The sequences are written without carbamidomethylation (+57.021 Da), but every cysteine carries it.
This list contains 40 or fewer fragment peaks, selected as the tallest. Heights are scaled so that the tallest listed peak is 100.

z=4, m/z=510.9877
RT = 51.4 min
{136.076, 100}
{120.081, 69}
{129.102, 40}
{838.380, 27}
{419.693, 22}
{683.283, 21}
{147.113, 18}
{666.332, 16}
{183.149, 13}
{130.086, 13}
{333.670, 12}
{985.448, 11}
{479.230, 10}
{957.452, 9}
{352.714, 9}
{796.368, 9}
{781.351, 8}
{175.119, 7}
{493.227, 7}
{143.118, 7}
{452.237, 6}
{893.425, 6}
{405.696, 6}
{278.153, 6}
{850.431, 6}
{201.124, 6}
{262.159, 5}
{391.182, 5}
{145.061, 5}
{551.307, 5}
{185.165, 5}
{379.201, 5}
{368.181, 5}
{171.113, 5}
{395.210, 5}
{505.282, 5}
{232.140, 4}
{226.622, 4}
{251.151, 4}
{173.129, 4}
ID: RTHGVDN[+0.9840]GFYPLGSCTMK
How sure: 0.99
PTMs: deamidation on N7; Calculated monoisotopic mass: 2039.9193 Da; Mass error: +1.2 ppm; Intensity explained: 82%; Species: Treponema denticola; Residues the ladder does not order: R1-G4, G13-C15
Peak assignments:
{136.076, 100} = immonium Y
{120.081, 69} = immonium F
{129.102, 40} = y1-H2O
{838.380, 27} = b8
{419.693, 22} = b8(2+)
{683.283, 21} = y6
{147.113, 18} = y1
{666.332, 16} = b6
{183.149, 13} = ?
{130.086, 13} = y1-NH3
{333.670, 12} = b6(2+)
{985.448, 11} = b9
{479.230, 10} = ?
{957.452, 9} = a9
{352.714, 9} = ?
{796.368, 9} = y7
{781.351, 8} = b7
{175.119, 7} = ?
{493.227, 7} = b9(2+)
{143.118, 7} = internal LG-CO
{452.237, 6} = b4
{893.425, 6} = y8
{405.696, 6} = ?
{278.153, 6} = y2
{850.431, 6} = ?
{201.124, 6} = ?
{262.159, 5} = ?
{391.182, 5} = b7(2+)
{145.061, 5} = internal GS
{551.307, 5} = b5
{185.165, 5} = ?
{379.201, 5} = y3
{368.181, 5} = ?
{171.113, 5} = internal LG
{395.210, 5} = ?
{505.282, 5} = ?
{232.140, 4} = ?
{226.622, 4} = b4(2+)
{251.151, 4} = ?
{173.129, 4} = ?

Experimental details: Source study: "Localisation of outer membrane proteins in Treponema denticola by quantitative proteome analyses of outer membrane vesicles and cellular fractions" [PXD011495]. The biological material was derived from Treponema denticola ATCC 35405. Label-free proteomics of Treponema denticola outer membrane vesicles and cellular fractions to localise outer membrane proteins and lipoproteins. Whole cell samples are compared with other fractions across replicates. Recorded for this sample: strain: ATCC 35405. Enzyme: trypsin. The measurements were made on Q Exactive.